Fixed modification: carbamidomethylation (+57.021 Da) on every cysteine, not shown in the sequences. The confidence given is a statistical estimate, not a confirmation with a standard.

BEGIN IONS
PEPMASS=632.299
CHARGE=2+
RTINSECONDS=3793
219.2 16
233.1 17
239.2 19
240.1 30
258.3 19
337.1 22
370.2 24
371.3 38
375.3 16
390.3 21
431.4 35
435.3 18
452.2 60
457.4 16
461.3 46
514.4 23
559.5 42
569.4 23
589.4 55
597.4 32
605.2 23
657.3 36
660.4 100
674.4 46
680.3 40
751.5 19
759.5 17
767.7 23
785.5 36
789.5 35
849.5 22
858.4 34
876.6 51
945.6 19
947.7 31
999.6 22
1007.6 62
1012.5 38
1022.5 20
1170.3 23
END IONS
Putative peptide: QQMSEAGAAWGK (firm, 99%)
Mods: none | Chemical formula: C53H82N16O18S | Calculated monoisotopic mass: 1262.5714 Da | Backbone bonds with an ion: 7 of 11 | Observed mass: 1262.583 Da
Fragment assignments:
390.3	y3+
461.3	y4+
589.4	y6+
660.4	y7+
789.5	y8+
876.6	y9+
1007.6	y10+
514.4	y5-H2O+
239.2	b2-H2O+
240.1	b2-NH3+
370.2	b3-H2O+
371.3	b3-NH3+
457.4	b4-H2O+
657.3	b6-H2O+

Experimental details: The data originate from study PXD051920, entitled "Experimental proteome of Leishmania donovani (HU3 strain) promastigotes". The sample analysed here came from Leishmania donovani. Recorded for this sample: strain: HU3; material: promastigote cells; time: mid-logarithmic growth phase; medium: RPMI with 10% fetal bovine serum and hemin. Cleavage enzyme: trypsin. The data come from LTQ Orbitrap Velos. Expect fragment mass errors of up to 0.5 m/z.